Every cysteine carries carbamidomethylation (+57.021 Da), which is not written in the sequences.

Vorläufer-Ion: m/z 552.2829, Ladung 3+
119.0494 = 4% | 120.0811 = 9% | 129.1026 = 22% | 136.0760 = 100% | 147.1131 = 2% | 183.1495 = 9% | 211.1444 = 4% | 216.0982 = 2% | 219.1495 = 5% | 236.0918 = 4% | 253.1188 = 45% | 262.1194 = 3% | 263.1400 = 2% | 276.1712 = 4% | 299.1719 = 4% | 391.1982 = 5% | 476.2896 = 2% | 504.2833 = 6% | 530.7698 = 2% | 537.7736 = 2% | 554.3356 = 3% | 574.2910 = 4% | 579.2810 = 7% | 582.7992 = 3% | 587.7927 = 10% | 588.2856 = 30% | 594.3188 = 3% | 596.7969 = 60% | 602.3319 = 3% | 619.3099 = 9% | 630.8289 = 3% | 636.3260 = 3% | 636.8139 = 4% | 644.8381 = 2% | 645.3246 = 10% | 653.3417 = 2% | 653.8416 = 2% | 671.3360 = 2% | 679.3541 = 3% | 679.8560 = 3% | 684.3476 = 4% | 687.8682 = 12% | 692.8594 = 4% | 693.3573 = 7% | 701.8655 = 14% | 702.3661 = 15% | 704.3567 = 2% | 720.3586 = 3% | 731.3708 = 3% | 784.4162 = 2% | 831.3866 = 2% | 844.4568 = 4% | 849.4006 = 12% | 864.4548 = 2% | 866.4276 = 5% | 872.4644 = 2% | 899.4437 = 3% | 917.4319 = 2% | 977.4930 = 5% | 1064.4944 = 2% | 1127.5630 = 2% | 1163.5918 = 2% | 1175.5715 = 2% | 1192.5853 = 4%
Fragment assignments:
- y2 +YA, 253.1188
- b2 +KF, 276.1712
- b3 +D, 391.1982
- b4 +I, 504.2833
- b5 +D, 619.3099
- b6 +T, 720.3586
- b7 +E, 849.4006
- b8 +K, 977.4930
- b10 +TN, 1192.5853
- b10++, 596.7969
- b11++ +P, 645.3246
- b12++ +L, 701.8655
- b7-H2O, 831.3866
- b9-H2O++, 530.7698
- b10-H2O++, 587.7927
- b10-NH3++, 588.2856
- b11-NH3++, 636.8139
- b12-H2O++, 692.8594
- b12-NH3++, 693.3573
- a4, 476.2896
- int. PL-CO, 183.1495
- int. PL, 211.1444
- int. TN, 216.0982
- imm(F), 120.0811
- imm(Y), 136.0760
- b12++ isotope, 702.3661
Putative IDs:
  KFDIDTEKTNPLYA, probability 0.99
Mods: none; Calculated monoisotopic mass: 1653.8250 Da; Explained intensity: 73%; Cleavages seen: 10 of 13; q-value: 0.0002; Species: Vibrio cholerae; Precursor neutral mass: 1653.827 Da

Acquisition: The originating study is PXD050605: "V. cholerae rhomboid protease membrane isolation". The sample under study is from Vibrio cholerae O1 biovar El Tor str. N16961. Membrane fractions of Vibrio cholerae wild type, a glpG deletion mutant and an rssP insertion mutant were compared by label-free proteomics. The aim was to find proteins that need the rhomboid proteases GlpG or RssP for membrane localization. Recorded for this sample: strain: N16961; material: membrane fraction; fraction: gel band 10. Proteins were cut into peptides with trypsin. The mass spectrometer was Orbitrap Fusion Lumos.